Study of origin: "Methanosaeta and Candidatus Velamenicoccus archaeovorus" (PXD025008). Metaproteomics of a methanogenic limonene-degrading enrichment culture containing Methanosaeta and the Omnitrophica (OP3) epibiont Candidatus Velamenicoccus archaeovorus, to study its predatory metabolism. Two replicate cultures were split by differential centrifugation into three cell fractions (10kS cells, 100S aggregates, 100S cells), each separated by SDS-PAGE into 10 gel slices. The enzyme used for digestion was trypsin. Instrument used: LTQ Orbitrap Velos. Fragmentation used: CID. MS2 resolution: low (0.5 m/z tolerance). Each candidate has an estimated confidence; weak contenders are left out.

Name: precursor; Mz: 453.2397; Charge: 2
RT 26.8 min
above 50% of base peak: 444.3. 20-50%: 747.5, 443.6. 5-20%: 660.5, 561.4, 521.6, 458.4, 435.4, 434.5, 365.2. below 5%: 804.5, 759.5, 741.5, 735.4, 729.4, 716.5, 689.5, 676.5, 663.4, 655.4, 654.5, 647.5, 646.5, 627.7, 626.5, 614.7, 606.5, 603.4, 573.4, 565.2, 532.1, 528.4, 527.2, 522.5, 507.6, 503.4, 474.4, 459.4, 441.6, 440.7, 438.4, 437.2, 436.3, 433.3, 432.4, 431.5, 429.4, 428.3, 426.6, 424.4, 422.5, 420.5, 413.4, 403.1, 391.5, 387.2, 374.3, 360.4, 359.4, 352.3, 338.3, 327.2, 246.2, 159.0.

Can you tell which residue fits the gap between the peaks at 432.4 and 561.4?
Between the peaks lies a gap of 129.0, matching glutamate (E), for which the residue mass is 129.0.

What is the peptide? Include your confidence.
TGSVEWVK
Certainty: confident, 99%

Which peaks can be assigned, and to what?
- 246.2: b3
- 327.2: b4-H2O
- 365.2: y6-H2O 2+
- 432.4: y3
- 444.3: precursor-H2O 2+
- 474.4: b5
- 561.4: y4
- 660.5: y5
- 741.5: b7-H2O
- 747.5: y6
- 759.5: b7
- 804.5: y7

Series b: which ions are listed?
b3, b5 and b7.

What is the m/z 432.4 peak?
The peak at m/z 432.4 is the ion y3, which here means the last 3 residues (WVK), charge 1+.

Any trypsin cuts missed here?
No missed sites.

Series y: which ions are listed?
y3, y4, y5, y6 and y7.